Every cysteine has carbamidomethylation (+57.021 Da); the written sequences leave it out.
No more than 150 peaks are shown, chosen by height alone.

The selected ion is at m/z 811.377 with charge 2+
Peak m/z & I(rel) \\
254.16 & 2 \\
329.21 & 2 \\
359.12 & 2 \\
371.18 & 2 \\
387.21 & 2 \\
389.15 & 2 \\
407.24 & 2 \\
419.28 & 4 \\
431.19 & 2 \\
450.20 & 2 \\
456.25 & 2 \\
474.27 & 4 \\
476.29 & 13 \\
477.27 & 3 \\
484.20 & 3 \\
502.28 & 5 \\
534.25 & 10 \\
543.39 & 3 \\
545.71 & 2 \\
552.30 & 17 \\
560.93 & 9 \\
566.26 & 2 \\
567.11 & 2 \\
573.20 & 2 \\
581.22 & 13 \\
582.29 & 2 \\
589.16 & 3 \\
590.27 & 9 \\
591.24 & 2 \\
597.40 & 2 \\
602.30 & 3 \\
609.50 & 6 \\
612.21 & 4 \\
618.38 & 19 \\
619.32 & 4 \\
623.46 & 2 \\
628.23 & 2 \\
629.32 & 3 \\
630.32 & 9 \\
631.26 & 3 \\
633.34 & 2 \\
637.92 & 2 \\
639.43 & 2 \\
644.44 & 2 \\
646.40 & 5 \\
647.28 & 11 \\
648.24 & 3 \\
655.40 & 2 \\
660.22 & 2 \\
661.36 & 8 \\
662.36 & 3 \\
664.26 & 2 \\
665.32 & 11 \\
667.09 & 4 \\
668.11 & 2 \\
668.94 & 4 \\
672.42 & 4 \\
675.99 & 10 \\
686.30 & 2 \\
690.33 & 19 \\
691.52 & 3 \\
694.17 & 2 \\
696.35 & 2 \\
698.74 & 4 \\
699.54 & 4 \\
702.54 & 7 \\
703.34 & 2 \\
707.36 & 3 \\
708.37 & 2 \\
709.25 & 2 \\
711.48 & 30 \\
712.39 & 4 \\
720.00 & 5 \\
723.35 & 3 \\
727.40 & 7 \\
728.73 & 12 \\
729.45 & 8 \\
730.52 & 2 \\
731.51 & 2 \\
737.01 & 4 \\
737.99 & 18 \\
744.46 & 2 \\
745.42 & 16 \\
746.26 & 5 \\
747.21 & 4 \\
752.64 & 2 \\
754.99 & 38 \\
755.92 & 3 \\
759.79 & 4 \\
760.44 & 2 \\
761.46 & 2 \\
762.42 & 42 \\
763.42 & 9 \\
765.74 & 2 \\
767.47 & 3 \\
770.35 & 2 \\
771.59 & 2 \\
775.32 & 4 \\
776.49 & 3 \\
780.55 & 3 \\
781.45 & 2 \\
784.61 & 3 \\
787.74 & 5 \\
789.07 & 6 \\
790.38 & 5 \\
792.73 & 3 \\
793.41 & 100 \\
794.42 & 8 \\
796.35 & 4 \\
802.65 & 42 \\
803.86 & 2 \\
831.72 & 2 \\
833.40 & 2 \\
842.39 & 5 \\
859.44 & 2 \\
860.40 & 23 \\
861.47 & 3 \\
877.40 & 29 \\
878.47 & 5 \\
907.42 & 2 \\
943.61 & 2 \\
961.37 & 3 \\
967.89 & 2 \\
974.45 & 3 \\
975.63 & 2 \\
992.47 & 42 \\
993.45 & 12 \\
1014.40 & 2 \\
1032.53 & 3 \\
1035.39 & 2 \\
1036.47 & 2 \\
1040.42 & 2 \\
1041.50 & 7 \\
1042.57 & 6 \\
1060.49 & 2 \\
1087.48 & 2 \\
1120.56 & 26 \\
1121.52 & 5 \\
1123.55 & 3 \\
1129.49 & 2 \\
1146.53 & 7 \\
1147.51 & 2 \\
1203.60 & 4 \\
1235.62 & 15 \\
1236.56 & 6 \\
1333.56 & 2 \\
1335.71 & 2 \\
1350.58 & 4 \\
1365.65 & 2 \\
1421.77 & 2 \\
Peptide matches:
1) ISADDKDDTANGPRF (secure)
Theoretical neutral mass: 1620.7380 Da
Share of listed intensity explained: 50%
Bonds covered: 12 of 14
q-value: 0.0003
Protein: Cadherin-11 (CDH11, P55287)
Peptide ends: one end was not made by the enzyme
Order taken from the database: P13-F15
Peak annotations: {"254.16": "b3-18", "359.12": "a4", "387.21": "b4", "419.28": "y3", "474.27": "a5", "476.29": "y4", "477.27": "y4 iso1", "484.20": "b5-18", "502.28": "b5", "560.93": "y10(2+)", "590.27": "y5", "591.24": "y5 iso1", "618.38": "y11(2+)", "630.32": "b6", "631.26": "b6 iso1", "661.36": "y6", "662.36": "y6 iso1", "675.99": "y12(2+)", "711.48": "y13(2+)", "727.40": "b7-18", "745.42": "b7 or y7-17", "754.99": "y14(2+)", "762.42": "y7", "763.42": "y7 iso1", "802.65": "prec-18(2+)", "842.39": "b8-18", "859.44": "y8-18", "860.40": "b8", "861.47": "b8 iso1", "877.40": "y8", "878.47": "y8 iso1", "961.37": "b9", "974.45": "y9-18", "992.47": "y9", "993.45": "y9 iso1", "1032.53": "b10", "1120.56": "y10", "1121.52": "y10 iso1", "1146.53": "b11", "1147.51": "b11 iso1", "1203.60": "b12", "1235.62": "y11", "1236.56": "y11 iso1", "1350.58": "y12"}

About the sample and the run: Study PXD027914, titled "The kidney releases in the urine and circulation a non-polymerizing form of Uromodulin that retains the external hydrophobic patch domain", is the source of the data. In terms of species, the sample is from Homo sapiens. Conditions of this sample: method: Orbitrap Fusion Lumos, chymotrypsin digest, CID. The peptides come from proteins digested with chymotrypsin. Acquired with CID fragmentation. Expect fragment mass errors of up to 0.5 m/z.